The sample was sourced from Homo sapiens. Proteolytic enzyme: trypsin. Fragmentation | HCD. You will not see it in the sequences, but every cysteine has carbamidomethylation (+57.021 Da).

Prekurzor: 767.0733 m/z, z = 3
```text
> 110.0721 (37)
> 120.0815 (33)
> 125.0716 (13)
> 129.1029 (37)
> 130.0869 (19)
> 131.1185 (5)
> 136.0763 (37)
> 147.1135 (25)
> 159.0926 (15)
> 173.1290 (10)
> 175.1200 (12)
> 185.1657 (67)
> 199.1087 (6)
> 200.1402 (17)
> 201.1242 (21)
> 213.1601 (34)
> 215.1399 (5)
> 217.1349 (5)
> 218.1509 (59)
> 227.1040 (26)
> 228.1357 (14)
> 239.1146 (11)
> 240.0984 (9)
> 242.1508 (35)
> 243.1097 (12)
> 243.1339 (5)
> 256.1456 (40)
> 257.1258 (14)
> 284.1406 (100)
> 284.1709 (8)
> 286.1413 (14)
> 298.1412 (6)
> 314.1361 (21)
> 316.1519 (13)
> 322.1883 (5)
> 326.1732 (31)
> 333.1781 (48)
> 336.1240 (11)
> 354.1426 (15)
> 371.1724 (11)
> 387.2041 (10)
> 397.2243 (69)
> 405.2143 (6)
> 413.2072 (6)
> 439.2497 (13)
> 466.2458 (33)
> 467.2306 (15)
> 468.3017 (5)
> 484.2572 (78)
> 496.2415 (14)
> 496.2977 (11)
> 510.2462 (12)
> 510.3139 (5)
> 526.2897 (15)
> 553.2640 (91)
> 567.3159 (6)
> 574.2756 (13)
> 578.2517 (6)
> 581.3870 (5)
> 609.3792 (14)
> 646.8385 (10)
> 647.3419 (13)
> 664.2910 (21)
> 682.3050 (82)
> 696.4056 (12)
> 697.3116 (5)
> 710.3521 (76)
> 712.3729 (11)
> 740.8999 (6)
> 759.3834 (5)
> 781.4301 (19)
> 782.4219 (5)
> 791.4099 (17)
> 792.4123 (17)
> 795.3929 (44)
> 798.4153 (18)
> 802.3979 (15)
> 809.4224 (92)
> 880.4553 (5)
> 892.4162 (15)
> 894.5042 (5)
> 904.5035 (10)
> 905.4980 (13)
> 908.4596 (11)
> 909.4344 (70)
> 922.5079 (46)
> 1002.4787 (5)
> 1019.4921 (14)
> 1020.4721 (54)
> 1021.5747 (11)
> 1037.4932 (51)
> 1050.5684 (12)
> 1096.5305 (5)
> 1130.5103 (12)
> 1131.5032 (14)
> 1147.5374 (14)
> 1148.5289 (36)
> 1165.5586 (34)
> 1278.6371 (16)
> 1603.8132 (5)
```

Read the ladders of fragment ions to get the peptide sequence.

Precursor m/z 767.0733, charge 3+, neutral mass 2298.198 Da.

y ions in order from the C-terminus, measured from water plus a proton (19.018):
y1 147.1135: +128.0957 = K
y2 218.1509: +71.0374 = A
y3 333.1781: +115.0272 = D
y4 496.2415: +163.0634 = Y
y5 553.2640: +57.0225 = G
y6 682.3050: +129.0410 = possibly E
y7 795.3929: +113.0879 = L/I
y8 909.4344: +114.0415 = N
y9 1037.4932: +128.0588 = Q
y10 1165.5586: +128.0654 = Q
y11 1278.6371: +113.0785 = L/I
y ion 1603.8132: +325.1761 = unidentified residues
MH+ minus the last y ion: 695.39 = unidentified residues

b series, N-terminal end first, starting from the mass of a proton (1.007):
b2 213.1601: +212.1528 = possibly L/I + V (order not shown)
b4 496.2977: +283.1376 = possibly P + W (order not shown)
b5 609.3792: +113.0815 = L/I
b6 696.4056: +87.0264 = S
b8 922.5079: +226.1023 = possibly E + P (order not shown)
b9 1021.5747: +99.0668 = V

What the steps support is [gap 212.1528][gap 283.1376]LS[gap 226.1023]VLQQNL[gap 129.0410]GYDAK; they leave the rest open. L = Leu or Ile.

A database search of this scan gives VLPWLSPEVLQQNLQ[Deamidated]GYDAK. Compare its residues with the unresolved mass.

Gap 212.1528 -> VL (212.152)
Gap 283.1376 -> PW (283.132)
Gap 226.1023 -> PE (226.095)
Gap 129.0410 -> Q[Deamidated] (129.043)
Calculated mass 2298.190 Da; observed 2298.198 Da.

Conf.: near certain, 99%
Assignments:
  284.1406 internal PW
  553.2640 y5
  682.3050 y6
  484.2572 internal PWLS
  710.3521 internal PWLSPE
  909.4344 y8
  397.2243 internal LPW
  185.1657 a2
  218.1509 y2
  1020.4721 y9-NH3
  1037.4932 y9
  333.1781 y3
  922.5079 b8
  795.3929 y7
  256.1456 internal PW-CO
  136.0763 Imm-Y
  129.1029 y1-H2O
  1148.5289 y10-NH3
  242.1508 internal LQ
  1165.5586 y10
  213.1601 b2
  326.1732 internal PEV
  227.1040 internal PE
  147.1135 y1
  664.2910 y6-H2O
  314.1361 internal SPE
  201.1242 y2-NH3
  130.0869 y1-NH3
  200.1402 y2-H2O
  1278.6371 y11
  802.3979 y14^2+
  159.0926 Imm-W
  892.4162 y8-NH3
  1019.4921 y9-H2O
  496.2415 y4
  1147.5374 y10-H2O
  228.1357 internal NL
  257.1258 internal QQ
  609.3792 b5
  574.2756 y10-H2O^2+
  316.1519 y3-NH3
  696.4056 b6
  510.2462 y9-H2O^2+
  243.1097 internal QN
  1021.5747 b9
  496.2977 b4
  904.5035 b8-H2O
  387.2041 internal WLS
  413.2072 internal SPEV
  567.3159 internal PEVLQ
  199.1087 internal PE-CO
  215.1399 internal LQ[Deamidated]-CO
  468.3017 a4
  581.3870 a5
  243.1339 internal LQ[Deamidated]
  1603.8132 y14